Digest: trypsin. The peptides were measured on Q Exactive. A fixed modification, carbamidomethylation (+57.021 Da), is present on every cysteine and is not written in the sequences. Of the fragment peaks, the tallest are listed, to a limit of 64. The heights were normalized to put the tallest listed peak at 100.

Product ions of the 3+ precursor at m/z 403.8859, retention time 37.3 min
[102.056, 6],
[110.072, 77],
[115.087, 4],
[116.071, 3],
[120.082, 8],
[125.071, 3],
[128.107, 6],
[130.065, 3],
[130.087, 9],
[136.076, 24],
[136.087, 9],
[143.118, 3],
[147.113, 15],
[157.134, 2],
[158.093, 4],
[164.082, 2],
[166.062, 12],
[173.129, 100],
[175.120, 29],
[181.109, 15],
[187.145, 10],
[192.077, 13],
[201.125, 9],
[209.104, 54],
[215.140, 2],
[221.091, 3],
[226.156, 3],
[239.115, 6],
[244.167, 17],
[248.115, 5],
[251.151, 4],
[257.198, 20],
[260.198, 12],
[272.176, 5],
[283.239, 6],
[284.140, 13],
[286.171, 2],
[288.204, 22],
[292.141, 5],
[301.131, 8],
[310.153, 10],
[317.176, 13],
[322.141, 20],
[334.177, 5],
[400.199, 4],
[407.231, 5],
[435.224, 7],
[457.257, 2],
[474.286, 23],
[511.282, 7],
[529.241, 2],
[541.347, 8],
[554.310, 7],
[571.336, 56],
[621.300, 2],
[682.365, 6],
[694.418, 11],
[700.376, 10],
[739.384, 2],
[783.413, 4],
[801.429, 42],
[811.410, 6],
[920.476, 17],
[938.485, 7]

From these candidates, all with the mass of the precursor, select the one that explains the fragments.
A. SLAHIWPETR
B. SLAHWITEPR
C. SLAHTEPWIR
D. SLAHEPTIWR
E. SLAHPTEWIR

C: SLAHTEPWIR. Tally of matched b and y ions: 4 for A, 5 for B, 9 for C, 5 for D and 6 for E.

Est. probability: 99%
Matched peaks:
mz,ion
102.056,Imm-E
110.072,Imm-H
158.093,y1-NH3
173.129,a2
175.120,y1
181.109,internal AH-CO
201.125,b2
209.104,internal AH
239.115,internal HT
244.167,a3
284.140,internal PW
286.171,y4^2+
288.204,y2
292.141,internal AHT-H2O
310.153,internal AHT
457.257,y3-NH3
474.286,y3
554.310,y4-NH3
571.336,y4
621.300,b6-H2O
682.365,y5-H2O
700.376,y5
783.413,y6-H2O
801.429,y6
920.476,y7-H2O
938.485,y7